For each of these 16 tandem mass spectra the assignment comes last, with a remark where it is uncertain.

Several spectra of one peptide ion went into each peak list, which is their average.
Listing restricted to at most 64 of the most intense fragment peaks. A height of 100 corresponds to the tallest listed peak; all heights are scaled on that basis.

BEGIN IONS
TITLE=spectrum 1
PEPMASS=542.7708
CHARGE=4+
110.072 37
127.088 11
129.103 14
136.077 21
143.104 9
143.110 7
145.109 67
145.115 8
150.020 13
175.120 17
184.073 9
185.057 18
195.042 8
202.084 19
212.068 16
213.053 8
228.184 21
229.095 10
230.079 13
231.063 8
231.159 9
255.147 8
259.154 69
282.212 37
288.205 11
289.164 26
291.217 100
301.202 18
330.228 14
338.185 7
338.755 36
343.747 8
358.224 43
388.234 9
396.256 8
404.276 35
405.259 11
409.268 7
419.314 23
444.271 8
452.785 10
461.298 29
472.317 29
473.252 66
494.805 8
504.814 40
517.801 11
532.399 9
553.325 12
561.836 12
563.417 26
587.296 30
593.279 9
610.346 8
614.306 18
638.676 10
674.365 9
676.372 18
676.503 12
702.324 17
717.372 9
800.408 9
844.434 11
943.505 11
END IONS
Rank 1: [iTRAQ4plex]-NVDNDDDNNSNMLK[iTRAQ4plex]K[iTRAQ4plex] (confidence 0.99)
Annotation:
291.217: y1
259.154: b1
145.109: tag ion
473.252: b3
358.224: b2
504.814: y6++
282.212: y2++
338.755: y3++
404.276: y4++
587.296: b4
461.298: y5++
563.417: y2
202.084: int(NS)
676.372: y9++
702.324: b5
330.228: a2
230.079: int(DN)
676.503: y3
561.836: y7++
553.325: y7-NH3++
452.785: y5-NH3++
229.095: int(NN)
231.159: a1
184.073: int(NS-H2O)
231.063: int(DD)
610.346: y8-NH3++

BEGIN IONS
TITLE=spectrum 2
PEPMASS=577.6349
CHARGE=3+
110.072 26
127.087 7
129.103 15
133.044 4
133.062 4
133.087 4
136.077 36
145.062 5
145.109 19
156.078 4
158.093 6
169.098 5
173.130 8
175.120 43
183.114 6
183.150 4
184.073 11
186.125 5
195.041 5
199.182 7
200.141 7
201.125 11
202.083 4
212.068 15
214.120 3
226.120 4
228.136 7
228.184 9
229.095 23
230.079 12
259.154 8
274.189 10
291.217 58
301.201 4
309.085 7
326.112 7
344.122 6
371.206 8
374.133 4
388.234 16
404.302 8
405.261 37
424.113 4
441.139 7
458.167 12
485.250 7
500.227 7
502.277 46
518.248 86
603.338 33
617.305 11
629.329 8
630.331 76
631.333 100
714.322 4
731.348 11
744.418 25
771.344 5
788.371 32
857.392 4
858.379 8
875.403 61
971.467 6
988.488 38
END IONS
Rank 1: [iTRAQ4plex]-NGSNLIISGNDNNVR (confidence 0.99)
Annotation:
630.331: b5
875.403: y8
502.277: y4
175.120: y1
988.488: y9
788.371: y7
145.109: tag ion
388.234: y3
458.167: int(NDNN)
731.348: y6
617.305: y5
274.189: y2
858.379: y8-NH3
259.154: b1
371.206: y3-NH3
485.250: y4-NH3
500.227: b4-NH3
344.122: int(NDN)
158.093: y1-NH3
971.467: y9-NH3
771.344: y7-NH3
714.322: y6-NH3
374.133: int(SGND)
857.392: y8-H2O

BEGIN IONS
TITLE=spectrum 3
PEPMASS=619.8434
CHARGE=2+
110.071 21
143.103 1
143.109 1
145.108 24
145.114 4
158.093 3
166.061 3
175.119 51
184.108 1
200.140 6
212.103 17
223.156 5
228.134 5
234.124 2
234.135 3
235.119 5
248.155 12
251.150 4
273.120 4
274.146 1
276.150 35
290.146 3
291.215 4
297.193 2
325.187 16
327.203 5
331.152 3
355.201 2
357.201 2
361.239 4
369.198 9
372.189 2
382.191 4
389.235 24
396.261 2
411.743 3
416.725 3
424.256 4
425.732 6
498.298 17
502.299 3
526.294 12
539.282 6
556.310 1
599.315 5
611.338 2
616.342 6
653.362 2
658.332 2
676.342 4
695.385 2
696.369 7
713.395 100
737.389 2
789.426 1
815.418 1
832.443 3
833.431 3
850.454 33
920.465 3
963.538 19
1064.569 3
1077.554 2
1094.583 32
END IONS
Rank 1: [iTRAQ4plex]-MIHPNIVDR (confidence 0.99)
Annotation:
713.395: y6
175.119: y1
276.150: b1
389.235: b2
145.108: tag ion
110.071: Imm-H
963.538: y8
212.103: int(PN)
498.298: a3
325.187: int(PNI)
248.155: a1
526.294: b3
369.198: b5++
696.369: y6-NH3
616.342: y5
200.140: int(NI-CO)
539.282: int(PNIVD)
599.315: y5-NH3
235.119: int(HP)
327.203: int(NIV)
223.156: int(IH-CO)
228.134: int(NI)
361.239: a2
424.256: int(PNIV)
273.120: y2-NH3
251.150: int(IH)
158.093: y1-NH3
290.146: y2
502.299: y4
1064.569: b8
357.201: y6++
372.189: y3-NH3
695.385: y6-H2O
737.389: b5
184.108: int(PN-CO)

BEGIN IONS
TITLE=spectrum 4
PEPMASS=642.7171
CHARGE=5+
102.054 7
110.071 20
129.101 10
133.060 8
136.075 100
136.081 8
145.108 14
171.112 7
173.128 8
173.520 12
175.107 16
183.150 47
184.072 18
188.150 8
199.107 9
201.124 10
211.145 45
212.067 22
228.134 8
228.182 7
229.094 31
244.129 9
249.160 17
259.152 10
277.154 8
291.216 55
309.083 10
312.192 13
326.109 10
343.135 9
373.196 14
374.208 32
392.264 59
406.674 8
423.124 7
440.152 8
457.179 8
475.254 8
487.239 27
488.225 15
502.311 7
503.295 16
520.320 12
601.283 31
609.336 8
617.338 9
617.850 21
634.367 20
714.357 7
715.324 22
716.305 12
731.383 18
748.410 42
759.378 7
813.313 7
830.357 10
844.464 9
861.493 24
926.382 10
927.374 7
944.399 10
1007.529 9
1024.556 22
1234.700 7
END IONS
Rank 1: [iTRAQ4plex]-NNNNNNNYNNNNNVVTPLYINNQTK[iTRAQ4plex] (confidence 0.99)
Annotation:
136.075: Imm-Y
392.264: y2
291.216: y1
183.150: int(PL-CO)
211.145: int(PL)
748.410: y5
374.208: int(PLY)
229.094: int(NN)
601.283: b4
487.239: b3
861.493: y6
715.324: b5
1024.556: y7
617.850: y9++
634.367: y4
731.383: y5-NH3
249.160: int(LY-CO)
503.295: y3-NH3
145.108: tag ion
373.196: b2
312.192: int(TPL)
520.320: y3
926.382: b7-NH3
259.152: b1
201.124: int(VT)
844.464: y6-NH3
343.135: int(NNN)
617.338: y4-NH3
1007.529: y7-NH3
199.107: int(TP)
475.254: int(TPLY)
609.336: y9-NH3++
457.179: int(NNNN)
277.154: int(LY)
228.134: int(IN)
173.128: int(VT-CO)
171.112: int(TP-CO)
927.374: b7-NH3 iso1
502.311: y3-H2O
1234.700: y9

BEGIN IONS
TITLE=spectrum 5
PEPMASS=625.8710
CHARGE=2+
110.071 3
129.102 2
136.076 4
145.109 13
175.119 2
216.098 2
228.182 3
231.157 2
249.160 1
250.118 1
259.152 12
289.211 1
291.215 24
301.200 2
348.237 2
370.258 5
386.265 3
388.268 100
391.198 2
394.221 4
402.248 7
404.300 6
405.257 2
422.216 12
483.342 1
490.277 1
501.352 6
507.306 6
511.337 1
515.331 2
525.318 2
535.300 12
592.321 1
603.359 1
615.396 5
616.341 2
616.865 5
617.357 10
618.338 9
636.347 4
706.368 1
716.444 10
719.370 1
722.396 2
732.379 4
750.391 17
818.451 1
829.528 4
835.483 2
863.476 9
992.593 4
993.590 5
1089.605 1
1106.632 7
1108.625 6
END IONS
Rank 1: [iTRAQ4plex]-NYLTNIPK[iTRAQ4plex] (confidence 0.99)
Annotation:
388.268: y2
291.215: y1
750.391: b5
145.109: tag ion
422.216: b2
535.300: b3
259.152: b1
716.444: y5
617.357: parent-NH3++
618.338: b4-H2O
863.476: b6
507.306: a3
501.352: y3
370.258: y2-H2O
615.396: y4
616.865: parent-H2O++
993.590: y7 iso1
829.528: y6
732.379: b5-H2O
636.347: b4
136.076: Imm-Y
394.221: a2
992.593: y7
835.483: a6
216.098: int(TN)
231.157: a1
722.396: a5
483.342: y3-H2O

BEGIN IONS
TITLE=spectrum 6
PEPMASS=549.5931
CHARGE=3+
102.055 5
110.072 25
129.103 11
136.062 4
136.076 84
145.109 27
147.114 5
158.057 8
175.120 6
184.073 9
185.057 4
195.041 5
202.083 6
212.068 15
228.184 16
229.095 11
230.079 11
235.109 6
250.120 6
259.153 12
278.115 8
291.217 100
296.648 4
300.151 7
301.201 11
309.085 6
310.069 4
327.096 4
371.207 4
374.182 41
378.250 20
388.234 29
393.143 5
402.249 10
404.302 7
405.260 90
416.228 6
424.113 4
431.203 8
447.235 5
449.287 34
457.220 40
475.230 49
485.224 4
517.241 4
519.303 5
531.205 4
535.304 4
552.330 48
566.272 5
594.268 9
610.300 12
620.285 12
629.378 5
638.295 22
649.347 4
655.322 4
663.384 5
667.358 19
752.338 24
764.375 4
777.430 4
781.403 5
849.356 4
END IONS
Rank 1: [iTRAQ4plex]-NDTYNNNDFNK[iTRAQ4plex] (confidence 0.99)
Annotation:
291.217: y1
405.260: y2
136.076: Imm-Y
475.230: b3
552.330: y3
374.182: b2
457.220: b3-H2O
388.234: y2-NH3
145.109: tag ion
752.338: b5
638.295: b4
667.358: y4
259.153: b1
620.285: b4-H2O
610.300: a4
230.079: int(ND)
229.095: int(NN)
278.115: int(YN)
202.083: int(ND-CO)
250.120: int(YN-CO)
447.235: a3
781.403: y5
535.304: y3-NH3
764.375: y5-NH3
849.356: b6-NH3
649.347: y4-H2O

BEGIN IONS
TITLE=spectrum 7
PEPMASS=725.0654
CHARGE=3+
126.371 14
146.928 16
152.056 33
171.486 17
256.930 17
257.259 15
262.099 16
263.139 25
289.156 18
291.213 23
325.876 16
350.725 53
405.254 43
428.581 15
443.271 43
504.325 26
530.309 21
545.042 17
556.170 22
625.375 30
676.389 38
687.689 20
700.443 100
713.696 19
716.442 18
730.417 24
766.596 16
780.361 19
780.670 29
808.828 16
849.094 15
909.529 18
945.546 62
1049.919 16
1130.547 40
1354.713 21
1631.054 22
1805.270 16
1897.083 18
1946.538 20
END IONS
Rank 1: [iTRAQ4plex]-NAISLSNNGNVGSTPVVNK[iTRAQ4plex] (confidence 0.90)
Annotation:
700.443: y5
945.546: y8
350.725: y5++
443.271: b3
405.254: y2
625.375: b5-H2O
504.325: y3
730.417: b6
291.213: y1

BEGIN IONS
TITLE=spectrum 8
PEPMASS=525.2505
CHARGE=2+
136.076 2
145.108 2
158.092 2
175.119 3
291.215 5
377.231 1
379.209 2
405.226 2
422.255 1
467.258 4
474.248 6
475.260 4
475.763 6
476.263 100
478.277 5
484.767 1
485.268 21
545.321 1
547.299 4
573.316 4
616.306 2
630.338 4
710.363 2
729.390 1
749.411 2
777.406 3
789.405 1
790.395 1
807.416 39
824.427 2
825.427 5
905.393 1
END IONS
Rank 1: [iTRAQ4plex]-PYS[Phospho]VGFR (confidence 0.99)
Annotation:
476.263: parent-H3PO4++
474.248: b3-H3PO4
478.277: y4
630.338: b5-H3PO4
547.299: y5-H3PO4
475.260: b3-H3PO4 iso1
573.316: b4-H3PO4
777.406: b6-H3PO4
175.119: y1
379.209: y3
710.363: y6-H3PO4
158.092: y1-NH3
136.076: Imm-Y
405.226: b2
145.108: tag ion
377.231: a2

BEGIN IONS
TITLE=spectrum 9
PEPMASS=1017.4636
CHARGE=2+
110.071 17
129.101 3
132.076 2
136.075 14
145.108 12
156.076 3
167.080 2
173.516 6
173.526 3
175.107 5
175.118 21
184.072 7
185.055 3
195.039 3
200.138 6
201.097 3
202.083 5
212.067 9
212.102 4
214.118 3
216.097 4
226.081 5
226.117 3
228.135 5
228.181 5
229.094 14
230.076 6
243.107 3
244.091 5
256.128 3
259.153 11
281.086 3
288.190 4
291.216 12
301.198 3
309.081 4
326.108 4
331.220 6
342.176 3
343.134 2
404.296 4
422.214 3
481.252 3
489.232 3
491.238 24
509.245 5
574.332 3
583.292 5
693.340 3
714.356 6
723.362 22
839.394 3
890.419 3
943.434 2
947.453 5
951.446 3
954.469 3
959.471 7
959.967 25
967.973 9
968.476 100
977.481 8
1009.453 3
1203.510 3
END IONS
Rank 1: [iTRAQ4plex]-NYSPPNFSNES[Phospho]IERR (confidence 0.60) / [iTRAQ4plex]-NYSPPNFS[Phospho]NESIERR (confidence 0.25) / [iTRAQ4plex]-NYS[Phospho]PPNFSNESIERR (confidence 0.05)
The peaks do not settle the modification site.
Annotation, assuming the first:
968.476: parent-H3PO4++
491.238: b3-H2O
175.118: y1
136.075: Imm-Y
145.108: tag ion
259.153: b1
184.072: int(SN-H2O)
714.356: y12-H3PO4++
331.220: y2
202.083: int(SN)
509.245: b3
244.091: int(NE)
226.081: int(NE-H2O)
212.102: int(PN)
216.097: int(NE-CO)
281.086: int(S[Phospho]I)
422.214: b2
839.394: y14-H3PO4++
481.252: a3

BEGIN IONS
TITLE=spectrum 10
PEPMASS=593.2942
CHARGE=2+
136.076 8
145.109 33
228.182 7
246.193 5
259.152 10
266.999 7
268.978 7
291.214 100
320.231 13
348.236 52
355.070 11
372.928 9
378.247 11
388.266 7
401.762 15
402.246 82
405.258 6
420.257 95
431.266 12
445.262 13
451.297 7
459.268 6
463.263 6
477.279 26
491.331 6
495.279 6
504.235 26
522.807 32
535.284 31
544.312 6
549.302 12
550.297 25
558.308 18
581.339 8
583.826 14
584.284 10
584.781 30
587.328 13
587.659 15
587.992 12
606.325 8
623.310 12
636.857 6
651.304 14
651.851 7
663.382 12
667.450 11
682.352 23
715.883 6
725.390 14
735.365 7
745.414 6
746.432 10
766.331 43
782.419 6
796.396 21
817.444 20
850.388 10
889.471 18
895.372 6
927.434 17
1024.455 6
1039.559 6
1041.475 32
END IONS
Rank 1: [iTRAQ4plex]-NMNFDEK[iTRAQ4plex] (confidence 0.99)
Annotation:
291.214: y1
420.257: y2
402.246: y2-H2O
766.331: b5
145.109: tag ion
535.284: y3
584.781: parent-NH3++
504.235: b3
682.352: y4
796.396: y5
927.434: y6
651.304: b4
623.310: a4
259.152: b1
584.284: parent-H2O++
895.372: b6

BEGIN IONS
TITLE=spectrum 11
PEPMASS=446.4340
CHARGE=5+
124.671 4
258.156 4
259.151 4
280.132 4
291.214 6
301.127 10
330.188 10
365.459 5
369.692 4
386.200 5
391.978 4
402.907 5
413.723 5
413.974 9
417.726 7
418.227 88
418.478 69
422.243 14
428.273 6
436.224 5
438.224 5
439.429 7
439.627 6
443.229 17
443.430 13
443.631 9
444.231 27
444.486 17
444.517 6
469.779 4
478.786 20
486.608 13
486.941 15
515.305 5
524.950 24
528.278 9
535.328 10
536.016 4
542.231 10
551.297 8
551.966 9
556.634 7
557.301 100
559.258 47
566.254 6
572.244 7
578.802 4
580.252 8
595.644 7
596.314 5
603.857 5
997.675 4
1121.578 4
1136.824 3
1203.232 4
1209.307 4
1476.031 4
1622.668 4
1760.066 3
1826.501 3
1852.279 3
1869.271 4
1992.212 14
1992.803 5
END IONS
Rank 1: [iTRAQ4plex]-NANDPDNHHILSIQSHK[iTRAQ4plex] (confidence 0.99)
Annotation:
557.301: y13+++
559.258: b4
444.231: b3
524.950: y12+++
478.786: y7++
486.941: y11+++ iso1
422.243: y6++
486.608: y11+++
542.231: b4-NH3
330.188: b2
535.328: y8++
580.252: b9++
595.644: y14+++
291.214: y1
428.273: y2
603.857: y9++
402.907: y9+++
515.305: y3
259.151: b1
258.156: y3++
469.779: y7-H2O++

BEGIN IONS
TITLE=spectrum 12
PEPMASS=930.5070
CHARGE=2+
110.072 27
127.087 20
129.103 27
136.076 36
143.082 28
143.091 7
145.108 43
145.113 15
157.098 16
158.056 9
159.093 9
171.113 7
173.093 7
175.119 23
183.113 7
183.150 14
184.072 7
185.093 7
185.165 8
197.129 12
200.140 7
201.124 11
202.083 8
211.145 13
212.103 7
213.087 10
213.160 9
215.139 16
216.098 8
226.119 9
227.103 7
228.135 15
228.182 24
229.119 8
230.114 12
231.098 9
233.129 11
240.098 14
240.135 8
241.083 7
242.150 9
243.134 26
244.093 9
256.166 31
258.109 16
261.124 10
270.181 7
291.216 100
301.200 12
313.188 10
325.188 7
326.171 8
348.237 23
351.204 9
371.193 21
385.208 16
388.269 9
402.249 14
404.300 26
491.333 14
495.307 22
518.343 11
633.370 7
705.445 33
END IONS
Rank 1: [iTRAQ4plex]-MPYYETLVLDSLK[iTRAQ4plex] (confidence 0.90)
Annotation:
291.216: y1
145.108: tag ion
136.076: Imm-Y
404.300: y2
491.333: y3

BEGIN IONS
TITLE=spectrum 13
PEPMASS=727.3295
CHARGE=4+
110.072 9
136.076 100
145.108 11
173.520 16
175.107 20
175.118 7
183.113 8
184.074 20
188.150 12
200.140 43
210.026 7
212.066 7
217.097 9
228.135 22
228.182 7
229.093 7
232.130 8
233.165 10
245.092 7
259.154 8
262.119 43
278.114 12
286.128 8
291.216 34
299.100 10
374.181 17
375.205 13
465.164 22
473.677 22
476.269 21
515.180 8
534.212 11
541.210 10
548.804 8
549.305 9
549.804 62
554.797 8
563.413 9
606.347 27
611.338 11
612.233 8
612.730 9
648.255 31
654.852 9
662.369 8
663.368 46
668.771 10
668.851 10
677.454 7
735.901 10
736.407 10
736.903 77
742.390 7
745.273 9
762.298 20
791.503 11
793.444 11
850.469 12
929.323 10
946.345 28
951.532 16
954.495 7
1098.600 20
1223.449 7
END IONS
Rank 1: [iTRAQ4plex]-NDC[Carbamidomethyl]NNS[Phospho]DYNIFNIFC[Carbamidomethyl]NNK[iTRAQ4plex]K[iTRAQ4plex] (confidence 0.99)
Annotation:
136.076: Imm-Y
736.903: y9++
549.804: y6++
663.368: y8++
262.119: int(FN)
200.140: int(NI-CO)
291.216: y1
648.255: b4
946.345: b7-H3PO4
606.347: y7++
228.135: int(NI)
476.269: y5++
762.298: b5
1098.600: y6
374.181: b2
951.532: y5
375.205: int(NIF)
850.469: y11++
278.114: int(YN)
145.108: tag ion
791.503: y4
534.212: b3
793.444: y10++
654.852: y8-NH3++
563.413: y2
745.273: b5-NH3
259.154: b1
229.093: int(NN)
1223.449: b9-H3PO4
677.454: y3

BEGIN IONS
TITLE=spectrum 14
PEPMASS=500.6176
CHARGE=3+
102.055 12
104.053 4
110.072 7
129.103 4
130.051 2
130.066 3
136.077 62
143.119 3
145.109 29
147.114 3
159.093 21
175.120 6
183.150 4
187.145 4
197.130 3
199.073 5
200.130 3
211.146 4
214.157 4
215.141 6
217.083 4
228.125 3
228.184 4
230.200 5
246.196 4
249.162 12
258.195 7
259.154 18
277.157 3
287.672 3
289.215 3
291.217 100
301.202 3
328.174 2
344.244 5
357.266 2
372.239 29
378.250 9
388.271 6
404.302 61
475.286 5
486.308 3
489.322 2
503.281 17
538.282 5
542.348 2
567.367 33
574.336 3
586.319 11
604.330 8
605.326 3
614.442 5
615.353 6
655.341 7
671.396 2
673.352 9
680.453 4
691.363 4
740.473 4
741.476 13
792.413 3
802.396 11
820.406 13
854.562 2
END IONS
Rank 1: [iTRAQ4plex]-NIMTSEIYLK[iTRAQ4plex] (confidence 0.99)
Annotation:
291.217: y1
136.077: Imm-Y
404.302: y2
567.367: y3
372.239: b2
145.109: tag ion
259.154: b1
503.281: b3
820.406: b6
102.055: Imm-E
249.162: int(IY-CO)
586.319: b4-H2O
802.396: b6-H2O
673.352: b5-H2O
604.330: b4
344.244: a2
199.073: int(SE-H2O)
475.286: a3
680.453: y4
104.053: Imm-M
691.363: b5
217.083: int(SE)
605.326: b4 iso1
792.413: a6
277.157: int(IY)

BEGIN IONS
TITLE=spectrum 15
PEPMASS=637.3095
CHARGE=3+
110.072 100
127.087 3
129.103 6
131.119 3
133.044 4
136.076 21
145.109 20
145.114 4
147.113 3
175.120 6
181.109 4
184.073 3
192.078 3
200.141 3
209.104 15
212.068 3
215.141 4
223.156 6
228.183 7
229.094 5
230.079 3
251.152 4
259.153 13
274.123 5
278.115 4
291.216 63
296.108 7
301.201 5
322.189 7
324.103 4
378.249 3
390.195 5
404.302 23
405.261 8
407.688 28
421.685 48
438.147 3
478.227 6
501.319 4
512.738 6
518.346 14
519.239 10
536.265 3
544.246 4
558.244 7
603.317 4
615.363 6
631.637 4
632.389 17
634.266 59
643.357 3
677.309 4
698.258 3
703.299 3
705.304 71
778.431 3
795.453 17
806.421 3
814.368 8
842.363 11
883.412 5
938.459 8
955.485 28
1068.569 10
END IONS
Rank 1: [iTRAQ4plex]-NMEDAHIC[Carbamidomethyl]YNNLK[iTRAQ4plex] (confidence 0.99)
Annotation:
110.072: Imm-H
705.304: b5
291.216: y1
634.266: b4
421.685: b6++
955.485: y6
404.302: y2
136.076: Imm-Y
145.109: tag ion
632.389: y4
795.453: y5
209.104: int(AH)
518.346: y3
259.153: b1
842.363: b6
519.239: b3
1068.569: y7
814.368: a6
938.459: y6-NH3
296.108: int(C[Carbamidomethyl]Y-CO)
558.244: b8++
322.189: int(AHI)
478.227: b7++
615.363: y4-NH3
223.156: int(HI-CO)
390.195: b2
229.094: int(NN)
274.123: int(IC[Carbamidomethyl])
133.044: Imm-C(cam)
181.109: int(AH-CO)
501.319: y3-NH3
631.637: parent-NH3+++
251.152: int(HI)
677.309: a5
278.115: int(YN)
324.103: int(C[Carbamidomethyl]Y)
603.317: y8++
438.147: int(C[Carbamidomethyl]YN)
778.431: y5-NH3

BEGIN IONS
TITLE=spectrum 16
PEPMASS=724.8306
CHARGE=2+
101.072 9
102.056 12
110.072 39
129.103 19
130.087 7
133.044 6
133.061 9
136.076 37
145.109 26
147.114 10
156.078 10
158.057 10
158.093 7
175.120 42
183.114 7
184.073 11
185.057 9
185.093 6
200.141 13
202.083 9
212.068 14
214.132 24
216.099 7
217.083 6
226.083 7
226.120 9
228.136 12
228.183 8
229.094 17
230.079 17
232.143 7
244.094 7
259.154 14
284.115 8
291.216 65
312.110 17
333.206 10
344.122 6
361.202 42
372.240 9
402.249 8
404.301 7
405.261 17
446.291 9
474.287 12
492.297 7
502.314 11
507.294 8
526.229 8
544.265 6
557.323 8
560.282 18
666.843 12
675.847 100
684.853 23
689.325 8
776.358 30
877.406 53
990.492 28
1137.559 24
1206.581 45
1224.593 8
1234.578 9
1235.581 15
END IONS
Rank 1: [iTRAQ4plex]-S[Phospho]FLTSENAAER (confidence 0.99)
Annotation:
675.847: parent-H3PO4++
877.406: y8
175.120: y1
361.202: b2-H3PO4
776.358: y7
990.492: y9
145.109: tag ion
1137.559: y10
560.282: y5
312.110: b1
474.287: b3-H3PO4
102.056: Imm-E
284.115: a1
689.325: y6
158.093: y1-NH3
544.265: a3

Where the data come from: The biological material was derived from Plasmodium falciparum. Ion dissociation was performed by HCD.